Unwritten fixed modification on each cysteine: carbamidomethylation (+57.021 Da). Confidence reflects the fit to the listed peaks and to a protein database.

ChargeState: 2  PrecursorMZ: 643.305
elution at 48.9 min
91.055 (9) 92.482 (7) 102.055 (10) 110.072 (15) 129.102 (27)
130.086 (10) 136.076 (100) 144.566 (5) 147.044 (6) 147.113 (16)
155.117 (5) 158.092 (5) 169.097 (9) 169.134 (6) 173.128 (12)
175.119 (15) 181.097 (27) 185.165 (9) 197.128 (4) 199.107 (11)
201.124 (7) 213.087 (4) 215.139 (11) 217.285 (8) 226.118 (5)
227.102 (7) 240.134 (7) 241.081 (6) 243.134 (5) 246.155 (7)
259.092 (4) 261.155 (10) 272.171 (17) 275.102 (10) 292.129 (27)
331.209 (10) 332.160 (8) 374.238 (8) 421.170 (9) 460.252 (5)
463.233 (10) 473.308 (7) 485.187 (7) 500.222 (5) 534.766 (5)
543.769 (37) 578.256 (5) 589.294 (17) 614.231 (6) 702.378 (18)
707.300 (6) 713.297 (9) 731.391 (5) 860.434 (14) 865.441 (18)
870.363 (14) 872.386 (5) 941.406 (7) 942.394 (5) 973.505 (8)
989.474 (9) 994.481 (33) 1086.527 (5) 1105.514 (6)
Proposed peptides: {"YQEYIEEGVR": "99%"}
Modified residues: none | Formula: C57H84N14O20 | Monoisotopic mass: 1284.5986 Da | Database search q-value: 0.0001 | Source protein: RING-type E3 ubiquitin transferase (rnf114, A0A8P4PXP1)
Peak identities: immonium E (102.055), immonium Y (136.076), y1-NH3 (158.092), y1 (175.119), b2-NH3 (275.102), b2 (292.129), y3 (331.209), b3 (421.170), y4 (460.252), y5 (589.294), y6 (702.378), y7 (865.441), y8 (994.481), y9-NH3 (1105.514)

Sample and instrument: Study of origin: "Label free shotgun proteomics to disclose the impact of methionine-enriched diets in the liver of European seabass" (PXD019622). Organism(s): Dicentrarchus labrax. Sample details: material: liver; time: 85 days of feeding. The protein sample was treated with trypsin for digestion. Tandem mass spectra were obtained on Q Exactive.